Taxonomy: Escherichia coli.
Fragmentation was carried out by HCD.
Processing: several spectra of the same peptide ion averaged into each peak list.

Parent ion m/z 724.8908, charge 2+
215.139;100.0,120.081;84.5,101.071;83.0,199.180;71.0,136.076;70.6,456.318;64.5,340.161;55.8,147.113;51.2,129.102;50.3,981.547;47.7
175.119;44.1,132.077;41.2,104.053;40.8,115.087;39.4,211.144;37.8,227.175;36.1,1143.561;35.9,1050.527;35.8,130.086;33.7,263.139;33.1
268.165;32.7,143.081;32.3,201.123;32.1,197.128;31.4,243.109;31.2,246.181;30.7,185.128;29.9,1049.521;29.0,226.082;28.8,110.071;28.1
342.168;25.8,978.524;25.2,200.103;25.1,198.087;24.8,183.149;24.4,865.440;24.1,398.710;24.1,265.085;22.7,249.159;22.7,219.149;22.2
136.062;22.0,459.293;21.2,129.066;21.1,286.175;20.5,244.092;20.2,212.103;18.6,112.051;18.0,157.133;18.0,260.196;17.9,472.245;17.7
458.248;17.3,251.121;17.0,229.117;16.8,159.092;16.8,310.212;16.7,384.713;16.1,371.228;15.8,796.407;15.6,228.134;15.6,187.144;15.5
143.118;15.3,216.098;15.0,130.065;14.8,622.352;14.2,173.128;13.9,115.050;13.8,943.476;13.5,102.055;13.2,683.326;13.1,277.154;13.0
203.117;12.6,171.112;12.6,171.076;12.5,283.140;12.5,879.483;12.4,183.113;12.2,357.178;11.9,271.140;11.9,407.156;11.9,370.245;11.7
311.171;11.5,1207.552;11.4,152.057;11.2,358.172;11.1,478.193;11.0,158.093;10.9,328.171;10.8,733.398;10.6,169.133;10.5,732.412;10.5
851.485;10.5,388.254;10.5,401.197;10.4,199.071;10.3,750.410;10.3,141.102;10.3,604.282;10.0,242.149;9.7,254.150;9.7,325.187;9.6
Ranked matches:
- AAQSLLDQYAQLK - 0.99
PTMs: none
Elemental formula: C64H105N17O21
Calculated mass: 1447.7671 Da
Intensity explained: 24%
Cleavages seen: 11 of 12
Organism: Escherichia coli
Matched peaks: y1 +K 147.113 | y2 +L 260.196 | y3 +Q 388.254 | y4 +A 459.293 | y5 +Y 622.352 | y6 +Q 750.410 | y7 +D 865.440 | y8 +L 978.524 | b2 +AA 143.081 | b3 +Q 271.140 | b4 +S 358.172 | y1-18 129.102 | y1-17 130.086 | y3-18 370.245 | y3-17 371.228 | b4-18 340.161 | a2 115.087 | imm. Q 101.071 | imm. Y 136.076